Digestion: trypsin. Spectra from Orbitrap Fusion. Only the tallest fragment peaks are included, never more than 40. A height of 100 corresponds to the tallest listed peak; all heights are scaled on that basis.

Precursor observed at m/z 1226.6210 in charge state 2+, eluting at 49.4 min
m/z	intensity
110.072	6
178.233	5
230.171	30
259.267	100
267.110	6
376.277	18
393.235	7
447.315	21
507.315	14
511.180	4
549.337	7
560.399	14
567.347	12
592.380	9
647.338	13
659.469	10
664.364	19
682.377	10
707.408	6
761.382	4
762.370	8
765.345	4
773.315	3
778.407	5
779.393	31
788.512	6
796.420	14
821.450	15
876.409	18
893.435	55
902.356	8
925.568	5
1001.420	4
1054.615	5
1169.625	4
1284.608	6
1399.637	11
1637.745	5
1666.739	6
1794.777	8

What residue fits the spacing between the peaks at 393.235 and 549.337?
Subtraction gives 156.102, which matches the residue mass of arginine (R) (156.101).

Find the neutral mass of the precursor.
Subtract 1.00728 from the m/z and multiply the result by 2: 2451.227 Da.

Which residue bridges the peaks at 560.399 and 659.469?
The step is 99.070; valine (V) has residue mass 99.068 and matches it.

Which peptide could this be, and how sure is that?
(tmt)-YRDNNYLDDEHEVIAK(tmt)
Match confidence: 90%

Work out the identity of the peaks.
230.17 whole tag; 447.32 y2; 664.36 b3; 376.28 y1; 560.40 y3; 647.34 b3-NH3; 659.47 y4; 549.34 b2; 393.24 b1; 110.07 imm(H); 788.51 y5; 778.41 b4; 1054.62 y7; 925.57 y6; 511.18 int(DEHE); 761.38 b4-NH3